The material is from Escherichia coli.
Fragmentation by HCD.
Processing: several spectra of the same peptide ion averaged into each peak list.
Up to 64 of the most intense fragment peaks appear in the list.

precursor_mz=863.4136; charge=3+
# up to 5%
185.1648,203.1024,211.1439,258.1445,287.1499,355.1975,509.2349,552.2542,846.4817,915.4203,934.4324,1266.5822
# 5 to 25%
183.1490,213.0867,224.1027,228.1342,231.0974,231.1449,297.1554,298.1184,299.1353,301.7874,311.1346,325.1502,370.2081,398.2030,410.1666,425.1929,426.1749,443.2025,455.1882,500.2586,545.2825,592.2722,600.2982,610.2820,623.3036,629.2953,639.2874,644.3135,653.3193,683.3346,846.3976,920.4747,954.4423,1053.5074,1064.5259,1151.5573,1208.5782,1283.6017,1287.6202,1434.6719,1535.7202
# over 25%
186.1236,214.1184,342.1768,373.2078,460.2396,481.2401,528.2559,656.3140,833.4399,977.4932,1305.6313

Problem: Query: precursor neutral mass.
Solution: 2587.219 Da, the result of (m/z minus 1.00728) times 3.

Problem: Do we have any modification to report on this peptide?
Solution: No, there is none to report.

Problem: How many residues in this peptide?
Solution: 25 residues in total.

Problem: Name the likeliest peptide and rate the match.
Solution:
1. NVQWQPSGGVTEPGSSGSPIYSPEK - almost certain, 99%

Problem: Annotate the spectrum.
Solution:
* 1305.63 = y13
* 342.18 = b3
* 833.44 = y7
* 373.21 = y3
* 186.12 = a2
* 214.12 = b2
* 460.24 = y4
* 528.26 = b4
* 977.49 = y9
* 656.31 = b5
* 653.32 = y13++
* 398.20 = internal PSGGV
* 1064.53 = y10
* 1208.58 = y12
* 623.30 = y5
* 443.20 = internal QWQ
* 1151.56 = y11
* 639.29 = b5-NH3
* 299.14 = internal PSGG
* 920.47 = y8
* 1287.62 = y13-H2O
* 325.15 = b3-NH3
* 954.44 = b9
* 1535.72 = y15
* 231.10 = internal TE
* 500.26 = a4
* 183.15 = internal PI-CO
* 1283.60 = b12
* 1053.51 = b10
* 644.31 = y13-H2O++
* 213.09 = internal TE-H2O
* 1434.67 = y14
* 228.13 = internal VQ
* 258.14 = y2-H2O
* 1266.58 = b12-NH3
* 355.20 = y3-H2O
* 211.14 = internal PI
* 203.10 = internal TE-CO

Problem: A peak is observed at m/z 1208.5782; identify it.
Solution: Identity of m/z 1208.5782: y12 - the last 12 residues (GSSGSPIYSPEK), charge 1+.

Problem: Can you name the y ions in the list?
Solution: y3, y4, y5, y7, y8, y9, y10, y11, y12, y13, y14 and y15.

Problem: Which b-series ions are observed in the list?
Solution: b2, b3, b4, b5, b9, b10 and b12.